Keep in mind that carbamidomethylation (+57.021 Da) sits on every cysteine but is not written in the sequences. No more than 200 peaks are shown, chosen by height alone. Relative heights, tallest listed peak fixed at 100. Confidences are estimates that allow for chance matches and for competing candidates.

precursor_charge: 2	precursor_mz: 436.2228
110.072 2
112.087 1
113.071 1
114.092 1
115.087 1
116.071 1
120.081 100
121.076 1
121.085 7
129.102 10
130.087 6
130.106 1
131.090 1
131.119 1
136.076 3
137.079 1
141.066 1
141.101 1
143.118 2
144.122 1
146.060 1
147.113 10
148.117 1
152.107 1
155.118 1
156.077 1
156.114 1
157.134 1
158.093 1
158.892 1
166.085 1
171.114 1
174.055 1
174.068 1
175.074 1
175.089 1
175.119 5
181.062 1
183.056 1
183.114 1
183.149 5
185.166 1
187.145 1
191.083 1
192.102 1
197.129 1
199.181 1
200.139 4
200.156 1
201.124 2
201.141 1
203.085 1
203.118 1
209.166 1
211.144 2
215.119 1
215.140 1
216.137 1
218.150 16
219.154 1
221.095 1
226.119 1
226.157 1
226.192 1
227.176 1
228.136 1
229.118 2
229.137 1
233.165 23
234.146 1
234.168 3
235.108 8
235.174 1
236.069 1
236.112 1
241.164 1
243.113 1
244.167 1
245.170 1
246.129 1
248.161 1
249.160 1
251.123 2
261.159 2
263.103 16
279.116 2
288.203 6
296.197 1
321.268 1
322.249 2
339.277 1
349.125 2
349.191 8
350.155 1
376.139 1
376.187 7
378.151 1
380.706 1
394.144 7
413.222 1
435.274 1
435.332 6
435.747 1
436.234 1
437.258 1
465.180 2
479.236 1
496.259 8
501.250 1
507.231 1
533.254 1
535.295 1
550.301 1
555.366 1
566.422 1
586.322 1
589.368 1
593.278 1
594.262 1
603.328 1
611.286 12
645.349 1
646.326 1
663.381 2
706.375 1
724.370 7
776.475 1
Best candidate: FLDFMAK
Estimated confidence: near certain
Close rivals: n/a
Theoretical neutral mass: 870.4310 Da
Backbone bonds with an ion: 6 of 6
Identified fragments:
* 120.08 = immonium F
* 121.09 = immonium F M+1
* 129.10 = y1-18
* 130.09 = y1-17
* 130.11 = y1-18 M+1
* 131.09 = y1-17 M+1
* 147.11 = y1
* 148.12 = y1 M+1
* 175.09 = MA-28 internal
* 200.14 = y2-18
* 201.12 = y2-17
* 201.14 = y2-18 M+1
* 203.09 = MA internal
* 218.15 = y2
* 219.15 = y2 M+1
* 229.12 = LD internal
* 233.17 = a2
* 234.17 = a2 M+1
* 235.11 = DF-28 internal
* 235.17 = a2 M+2
* 236.11 = DF-28 internal M+1
* 251.12 = FM-28 internal
* 261.16 = b2
* 263.10 = DF internal
* 279.12 = FM internal
* 349.19 = y3
* 350.16 = FMA internal
* 376.19 = b3
* 394.14 = DFM internal
* 465.18 = DFMA internal
* 479.24 = y4-17
* 496.26 = y4
* 507.23 = LDFM internal
* 593.28 = y5-18
* 594.26 = y5-17
* 611.29 = y5
* 724.37 = y6

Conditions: Organisms in this study: Spodoptera frugiperda and Trichoplusia ni. Conditions of this sample: strain: Sf21; material: cells; extract: tryptic peptides, high pH reversed-phase prefractionated; method: MaxQuant Andromeda peak list, HCD FTMS. Proteins were proteolysed with trypsin. Processing: isotope clusters collapsed and converted to charge 1; other peaks left as measured.